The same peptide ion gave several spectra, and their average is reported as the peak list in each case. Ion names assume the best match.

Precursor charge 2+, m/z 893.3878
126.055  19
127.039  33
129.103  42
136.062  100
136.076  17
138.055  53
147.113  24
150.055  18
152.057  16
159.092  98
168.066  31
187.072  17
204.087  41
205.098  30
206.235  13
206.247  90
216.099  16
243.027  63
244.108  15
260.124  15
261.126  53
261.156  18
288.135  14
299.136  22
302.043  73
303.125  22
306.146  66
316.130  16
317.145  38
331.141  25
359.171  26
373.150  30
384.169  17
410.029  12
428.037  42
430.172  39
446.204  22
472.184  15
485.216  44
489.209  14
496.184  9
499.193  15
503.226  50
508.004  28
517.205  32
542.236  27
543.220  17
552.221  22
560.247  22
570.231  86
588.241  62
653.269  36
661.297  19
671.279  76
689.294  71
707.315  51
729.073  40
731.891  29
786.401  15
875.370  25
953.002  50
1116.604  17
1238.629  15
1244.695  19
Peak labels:
y1 +K 147.11
y10 1116.60
y11 +K 1244.70
y1-H2O 129.10
imm Y 136.08
Leading candidate: Y(ph)MS(ph)KSDVFHLGLTK
Estimated confidence: long shot, 35%
Competing matches: YMSKS(ph)DVFHLGLT(ph)K (long shot, 10%); YMS(ph)KS(ph)DVFHLGLTK (long shot, 5%)
The peaks do not settle the modification site.

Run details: Sample origin: Escherichia coli. Fragmentation was done with HCD.